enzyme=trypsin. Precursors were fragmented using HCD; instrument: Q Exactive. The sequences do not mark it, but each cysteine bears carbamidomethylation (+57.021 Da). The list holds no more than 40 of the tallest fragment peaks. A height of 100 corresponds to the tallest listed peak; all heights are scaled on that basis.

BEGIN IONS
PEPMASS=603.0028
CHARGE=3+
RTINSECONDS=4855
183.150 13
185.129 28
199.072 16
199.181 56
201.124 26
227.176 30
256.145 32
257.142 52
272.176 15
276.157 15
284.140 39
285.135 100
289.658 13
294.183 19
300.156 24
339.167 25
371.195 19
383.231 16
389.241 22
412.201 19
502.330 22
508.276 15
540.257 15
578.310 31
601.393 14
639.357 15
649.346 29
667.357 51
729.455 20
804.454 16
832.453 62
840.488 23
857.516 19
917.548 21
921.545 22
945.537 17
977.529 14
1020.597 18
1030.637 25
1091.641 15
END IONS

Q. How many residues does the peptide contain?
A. 15 amino acid residues.

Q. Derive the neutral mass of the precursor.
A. Computed: 1805.987 Da. Method: (m/z − 1.00728) × 3.

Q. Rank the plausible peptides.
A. HFPITAPWQQVLLEK
Match probability: 0.99

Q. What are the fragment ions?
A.
- 257.14: a2
- 276.16: y2
- 285.14: b2
- 289.66: b5-H2O++
- 383.23: int PITA
- 389.24: y3
- 412.20: int PWQ
- 502.33: y4
- 540.26: int PWQQ
- 578.31: b5-H2O
- 601.39: y5
- 649.35: b6-H2O
- 667.36: b6
- 729.46: y6
- 840.49: y7-NH3
- 857.52: y7

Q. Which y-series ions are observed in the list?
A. y2, y3, y4, y5, y6 and y7.

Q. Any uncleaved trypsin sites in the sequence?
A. No, none.